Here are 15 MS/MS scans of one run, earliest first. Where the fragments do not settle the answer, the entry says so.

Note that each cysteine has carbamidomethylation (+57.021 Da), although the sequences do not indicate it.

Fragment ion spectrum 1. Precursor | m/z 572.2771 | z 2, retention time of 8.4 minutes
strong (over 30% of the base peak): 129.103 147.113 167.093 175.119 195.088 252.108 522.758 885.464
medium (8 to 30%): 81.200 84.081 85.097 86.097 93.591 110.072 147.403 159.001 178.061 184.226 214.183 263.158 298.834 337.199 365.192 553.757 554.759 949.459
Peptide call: GHGLIEENM[Oxidation]K (prob. 90%)
Marked peaks: 84.081 -> K-NH3 immonium; 86.097 -> L/I immonium; 110.072 -> H immonium; 129.103 -> y1-H2O; 147.113 -> y1; 167.093 -> a2; 195.088 -> b2; 252.108 -> b3; 337.199 -> a4; 365.192 -> b4; 885.464 -> y8-CH4SO; 949.459 -> y8

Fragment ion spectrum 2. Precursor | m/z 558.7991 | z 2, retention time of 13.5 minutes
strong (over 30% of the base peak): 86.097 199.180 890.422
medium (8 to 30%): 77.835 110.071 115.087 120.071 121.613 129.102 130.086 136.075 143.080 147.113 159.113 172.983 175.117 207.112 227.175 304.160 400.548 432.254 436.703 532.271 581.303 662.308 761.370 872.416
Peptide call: LLEVDEGVSR (prob. 90%)
Marked peaks: 86.097 -> L/I immonium; 175.117 -> y1; 199.180 -> a2; 227.175 -> b2; 436.703 -> y8-H2O++; 662.308 -> y6; 761.370 -> y7; 872.416 -> y8-H2O; 890.422 -> y8

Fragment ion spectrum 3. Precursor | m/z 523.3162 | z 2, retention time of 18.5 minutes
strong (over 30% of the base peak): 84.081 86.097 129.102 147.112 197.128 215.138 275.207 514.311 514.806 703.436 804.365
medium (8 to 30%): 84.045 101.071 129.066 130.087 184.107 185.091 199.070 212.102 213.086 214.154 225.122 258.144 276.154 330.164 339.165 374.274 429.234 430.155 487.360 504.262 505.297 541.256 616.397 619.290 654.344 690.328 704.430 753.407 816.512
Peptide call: QTLSEIVKK (prob. 99%)
Marked peaks: 84.045 -> E-H2O immonium; 84.081 -> K-NH3 immonium; 86.097 -> L/I immonium; 101.071 -> a1; 129.102 -> y1-H2O; 130.087 -> y1-NH3; 147.112 -> y1; 197.128 -> TL-H2O internal; 212.102 -> b2-H2O; 213.086 -> b2-NH3; 215.138 -> TL internal; 275.207 -> y2; 330.164 -> LSE internal; 374.274 -> y3; 429.234 -> SEIV internal; 487.360 -> y4; 514.311 -> parent-H2O++; 514.806 -> parent-NH3++; 541.256 -> b5-H2O; 616.397 -> y5; 654.344 -> b6-H2O; 703.436 -> y6; 753.407 -> b7-H2O; 816.512 -> y7
Apparently also in the isolation window: ELNADEVEK (2+, m/z 523.75): 276.154 -> y2; 504.262 -> y4; 619.290 -> y5; 690.328 -> y6; 804.365 -> y7

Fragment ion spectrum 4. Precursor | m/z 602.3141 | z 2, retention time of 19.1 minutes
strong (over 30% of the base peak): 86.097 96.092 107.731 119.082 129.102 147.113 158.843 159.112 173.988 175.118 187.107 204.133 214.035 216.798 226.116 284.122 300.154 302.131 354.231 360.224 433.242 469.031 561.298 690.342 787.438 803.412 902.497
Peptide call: VSDVIEQSGAAK (prob. 99%)
Marked peaks: 86.097 -> L/I immonium; 129.102 -> y1-H2O; 147.113 -> y1; 159.112 -> a2; 187.107 -> b2; 284.122 -> b3-H2O; 302.131 -> b3; 433.242 -> y5; 561.298 -> y6; 690.342 -> y7; 803.412 -> y8; 902.497 -> y9

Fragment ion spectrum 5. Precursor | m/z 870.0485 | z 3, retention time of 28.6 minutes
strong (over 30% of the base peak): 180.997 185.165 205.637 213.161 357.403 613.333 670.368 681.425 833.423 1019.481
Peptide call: VLACGVCHSDASM[Oxidation]ANGEYGPVQNR (prob. 60%)
Marked peaks: 185.165 -> a2; 213.161 -> b2; 613.333 -> y5; 670.368 -> y6; 833.423 -> y7; 1019.481 -> y9

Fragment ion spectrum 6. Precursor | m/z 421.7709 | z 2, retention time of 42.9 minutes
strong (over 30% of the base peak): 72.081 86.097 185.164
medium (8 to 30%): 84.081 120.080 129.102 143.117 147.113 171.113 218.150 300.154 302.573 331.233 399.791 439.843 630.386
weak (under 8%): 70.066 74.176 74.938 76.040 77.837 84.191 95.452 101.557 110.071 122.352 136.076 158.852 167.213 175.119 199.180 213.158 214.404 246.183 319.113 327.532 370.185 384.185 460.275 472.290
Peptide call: VIGIELAK (prob. 98%)
Marked peaks: 72.081 -> V immonium; 84.081 -> K-NH3 immonium; 86.097 -> L/I immonium; 129.102 -> y1-H2O; 143.117 -> IG-CO internal; 147.113 -> y1; 171.113 -> IG internal; 185.164 -> a2; 213.158 -> b2; 218.150 -> y2; 300.154 -> GIE internal; 331.233 -> y3; 460.275 -> y4; 630.386 -> y6

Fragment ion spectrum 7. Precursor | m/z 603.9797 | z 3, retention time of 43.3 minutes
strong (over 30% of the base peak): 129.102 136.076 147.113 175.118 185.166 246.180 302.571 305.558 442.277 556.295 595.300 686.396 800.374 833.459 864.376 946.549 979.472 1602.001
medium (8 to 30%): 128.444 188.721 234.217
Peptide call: RALTPFFLYM[Oxidation]QHNR (prob. 90%)
Marked peaks: 136.076 -> Y immonium; 175.118 -> y1; 442.277 -> b4; 686.396 -> b6; 800.374 -> y6-CH4SO; 833.459 -> b7; 864.376 -> y6; 946.549 -> b8

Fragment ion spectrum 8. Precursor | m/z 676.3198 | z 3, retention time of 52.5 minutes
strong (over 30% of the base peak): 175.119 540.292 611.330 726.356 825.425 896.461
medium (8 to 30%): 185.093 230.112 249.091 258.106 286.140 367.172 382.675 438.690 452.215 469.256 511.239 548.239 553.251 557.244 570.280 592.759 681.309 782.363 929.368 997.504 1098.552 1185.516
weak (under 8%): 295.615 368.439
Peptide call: TQHWQTM[Oxidation]TTAVDAAFFR (prob. 99%)
Marked peaks: 175.119 -> y1; 230.112 -> b2; 249.091 -> TM[Oxidation] internal; 258.106 -> DAA internal; 286.140 -> AVD internal; 367.172 -> b3; 382.675 -> b6-H2O++; 469.256 -> y3; 540.292 -> y4; 553.251 -> b4; 557.244 -> b9-H2O++; 592.759 -> b10-H2O++; 611.330 -> y5; 681.309 -> b5; 726.356 -> y6; 782.363 -> b6; 825.425 -> y7; 896.461 -> y8; 997.504 -> y9; 1098.552 -> y10

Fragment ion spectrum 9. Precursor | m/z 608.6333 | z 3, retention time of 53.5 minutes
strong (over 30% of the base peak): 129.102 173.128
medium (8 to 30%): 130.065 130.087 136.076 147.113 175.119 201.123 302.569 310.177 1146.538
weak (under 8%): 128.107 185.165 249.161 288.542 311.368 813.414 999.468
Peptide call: SIYGEKFADENFIYK (prob. 90%)
Marked peaks: 129.102 -> y1-H2O; 130.087 -> y1-NH3; 136.076 -> Y immonium; 147.113 -> y1; 173.128 -> a2; 201.123 -> b2; 310.177 -> y2; 813.414 -> y6; 999.468 -> y8; 1146.538 -> y9

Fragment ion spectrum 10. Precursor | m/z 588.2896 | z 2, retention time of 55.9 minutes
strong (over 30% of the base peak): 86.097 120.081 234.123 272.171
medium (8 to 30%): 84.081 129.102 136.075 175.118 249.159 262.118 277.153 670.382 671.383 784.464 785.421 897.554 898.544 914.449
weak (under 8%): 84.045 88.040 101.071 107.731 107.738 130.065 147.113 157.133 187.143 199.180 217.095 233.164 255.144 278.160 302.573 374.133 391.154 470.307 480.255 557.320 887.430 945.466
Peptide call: NFEDLGLDPR (prob. 99%)
Marked peaks: 84.045 -> E-H2O immonium; 86.097 -> L/I immonium; 88.040 -> D immonium; 120.081 -> F immonium; 175.118 -> y1; 234.123 -> a2; 255.144 -> y2-NH3; 262.118 -> b2; 272.171 -> y2; 374.133 -> b3-NH3; 391.154 -> b3; 670.382 -> y6; 785.421 -> y7; 914.449 -> y8

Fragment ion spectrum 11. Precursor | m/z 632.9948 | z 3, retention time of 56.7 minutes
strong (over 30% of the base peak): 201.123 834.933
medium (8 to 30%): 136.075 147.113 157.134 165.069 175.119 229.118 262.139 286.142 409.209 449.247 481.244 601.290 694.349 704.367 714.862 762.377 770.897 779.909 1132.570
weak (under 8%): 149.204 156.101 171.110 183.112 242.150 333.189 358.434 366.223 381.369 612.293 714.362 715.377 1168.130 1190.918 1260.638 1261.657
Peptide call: DIGAILEREEAYKFDK (prob. 90%)
Marked peaks: 136.075 -> Y immonium; 147.113 -> y1; 201.123 -> a2; 229.118 -> b2; 242.150 -> IGA internal; 262.139 -> y2; 286.142 -> b3; 409.209 -> y3; 714.362 -> y11++; 714.862 -> y11++ isotope; 770.897 -> y12++; 834.933 -> y14++

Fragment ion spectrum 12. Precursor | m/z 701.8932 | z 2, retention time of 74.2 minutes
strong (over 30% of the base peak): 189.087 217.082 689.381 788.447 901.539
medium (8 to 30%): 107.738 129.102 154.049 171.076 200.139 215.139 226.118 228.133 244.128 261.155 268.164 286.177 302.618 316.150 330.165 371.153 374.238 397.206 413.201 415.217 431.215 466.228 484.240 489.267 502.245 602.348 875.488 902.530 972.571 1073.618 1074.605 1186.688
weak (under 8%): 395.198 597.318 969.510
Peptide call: SELTALVSIDLNK (prob. 99%)
Marked peaks: 129.102 -> y1-H2O; 189.087 -> a2; 200.139 -> LN-CO internal; 215.139 -> LT internal; 217.082 -> b2; 228.133 -> LN internal; 244.128 -> y2-NH3; 261.155 -> y2; 268.164 -> LTA-H2O internal; 286.177 -> LTA internal; 316.150 -> SID internal; 330.165 -> b3; 374.238 -> y3; 413.201 -> b4-H2O; 415.217 -> ELTA internal; 431.215 -> b4; 484.240 -> b5-H2O; 489.267 -> y4; 502.245 -> b5; 597.318 -> b6-H2O; 602.348 -> y5; 689.381 -> y6; 788.447 -> y7; 901.539 -> y8; 972.571 -> y9; 1073.618 -> y10; 1186.688 -> y11

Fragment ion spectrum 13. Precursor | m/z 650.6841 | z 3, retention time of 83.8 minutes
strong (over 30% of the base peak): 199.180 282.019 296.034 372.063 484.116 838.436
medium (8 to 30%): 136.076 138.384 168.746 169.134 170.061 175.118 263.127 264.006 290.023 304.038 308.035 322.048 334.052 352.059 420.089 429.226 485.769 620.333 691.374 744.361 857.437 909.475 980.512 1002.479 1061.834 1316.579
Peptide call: M[Oxidation]SPPTTLLLAAFAGSSITR (prob. 90%)
Marked peaks: 175.118 -> y1; 620.333 -> y6; 691.374 -> y7; 744.361 -> b7; 838.436 -> y8; 857.437 -> b8; 909.475 -> y9; 980.512 -> y10

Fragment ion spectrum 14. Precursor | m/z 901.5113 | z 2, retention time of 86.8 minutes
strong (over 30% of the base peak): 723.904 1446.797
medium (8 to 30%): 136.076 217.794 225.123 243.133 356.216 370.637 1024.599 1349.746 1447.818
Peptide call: [Acetyl]-SLLPPEVHSALSQLLR (prob. 90%)
Marked peaks: 225.123 -> b2-H2O; 243.133 -> b2; 356.216 -> b3; 723.904 -> y13++; 1349.746 -> y12; 1446.797 -> y13

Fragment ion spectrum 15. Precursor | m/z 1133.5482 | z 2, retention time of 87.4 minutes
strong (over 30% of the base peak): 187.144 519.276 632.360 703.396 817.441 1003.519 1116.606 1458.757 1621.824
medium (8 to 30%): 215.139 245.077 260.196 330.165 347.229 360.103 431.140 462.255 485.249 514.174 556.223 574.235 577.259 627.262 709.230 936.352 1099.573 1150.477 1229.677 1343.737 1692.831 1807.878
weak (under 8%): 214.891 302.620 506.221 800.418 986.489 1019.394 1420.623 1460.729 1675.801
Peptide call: TIDEDAYDNILWNALGDSLK (prob. 99%)
Marked peaks: 187.144 -> a2; 215.139 -> b2; 245.077 -> DE internal; 260.196 -> y2; 330.165 -> b3; 347.229 -> y3; 360.103 -> DED internal; 431.140 -> DEDA internal; 462.255 -> y4; 485.249 -> LWNA internal; 506.221 -> YDNI internal; 519.276 -> y5; 556.223 -> b5-H2O; 574.235 -> b5; 627.262 -> b6-H2O; 632.360 -> y6; 703.396 -> y7; 800.418 -> y8-NH3; 817.441 -> y8; 986.489 -> y9-NH3; 1003.519 -> y9; 1019.394 -> b9-H2O; 1099.573 -> y10-NH3; 1116.606 -> y10; 1150.477 -> b10; 1229.677 -> y11; 1343.737 -> y12; 1458.757 -> y13; 1621.824 -> y14; 1807.878 -> y16

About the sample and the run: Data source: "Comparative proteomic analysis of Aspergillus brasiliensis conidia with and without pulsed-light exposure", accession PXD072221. Species: Aspergillus brasiliensis CBS 101740. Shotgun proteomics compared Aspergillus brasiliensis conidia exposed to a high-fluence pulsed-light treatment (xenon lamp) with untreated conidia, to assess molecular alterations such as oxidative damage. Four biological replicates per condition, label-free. Sample conditions: strain: CBS 101740; material: conidia; treatment: pulsed light; dose: 1.24 J/cm2. The protease used was trypsin. Instrument = Q Exactive HF.